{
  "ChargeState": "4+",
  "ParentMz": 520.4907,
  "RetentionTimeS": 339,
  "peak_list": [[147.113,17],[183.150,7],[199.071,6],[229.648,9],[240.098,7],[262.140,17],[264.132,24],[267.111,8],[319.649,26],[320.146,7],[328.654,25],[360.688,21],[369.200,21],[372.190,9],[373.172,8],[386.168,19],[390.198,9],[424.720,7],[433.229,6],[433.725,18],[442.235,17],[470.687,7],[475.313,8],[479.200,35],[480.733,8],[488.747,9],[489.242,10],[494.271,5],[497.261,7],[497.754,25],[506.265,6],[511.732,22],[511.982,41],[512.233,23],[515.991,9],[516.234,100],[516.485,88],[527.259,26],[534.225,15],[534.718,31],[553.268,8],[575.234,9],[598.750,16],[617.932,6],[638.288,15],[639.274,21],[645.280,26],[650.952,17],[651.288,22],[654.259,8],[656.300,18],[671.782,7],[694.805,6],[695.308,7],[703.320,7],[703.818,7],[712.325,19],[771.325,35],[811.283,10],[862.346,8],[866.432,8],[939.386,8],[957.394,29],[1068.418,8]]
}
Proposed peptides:
1) KVKHEDQ[+0.9840]QQGEDEHQDK - 75%
2) KVKHEDQQQ[+0.9840]GEDEHQDK - 15%
3) KVKHEDQQ[+0.9840]QGEDEHQDK - 10%
The peaks do not settle the modification site.
Protein's organism: Homo sapiens
Peak identities (best match): y1 147.113, y2 262.140, y4++ 264.132, internal-HE 267.111, y5-H2O++ 319.649, y5++ 328.654, b6-NH3++ 360.688, b6++ 369.200, y3-H2O 372.190, y3-NH3 373.172, y6++ 386.168, y3 390.198, b7-H2O++ 424.720, b7++ 433.725, y8-NH3++ 470.687, b4-H2O 475.313, y8++ 479.200, b8-H2O++ 488.747, b8-NH3++ 489.242, internal-VKHE 494.271, b8++ 497.754, prec-H2O++++ 515.991, prec-NH3++++ 516.234, prec-NH3++++ M+1 516.485, y4 527.259, y9-H2O++ 534.225, y9-NH3++ 534.718, b9-NH3++ 553.268, y14+++ 575.234, y10-NH3++ 598.750, y15+++ 617.932, y5-H2O 638.288, y5-NH3 639.274, y16+++ 650.952, y16+++ M+1 651.288, y5 656.300, y11++ 671.782, b12-H2O++ 703.320, b12-NH3++ 703.818, b12++ 712.325, y6 771.325, y14++ 862.346, b7 866.432, y8-H2O 939.386, y8 957.394, y9-NH3 1068.418

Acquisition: The sample under study is from Homo sapiens. Recorded for this sample: material: breast milk. Method used for fragmentation: HCD.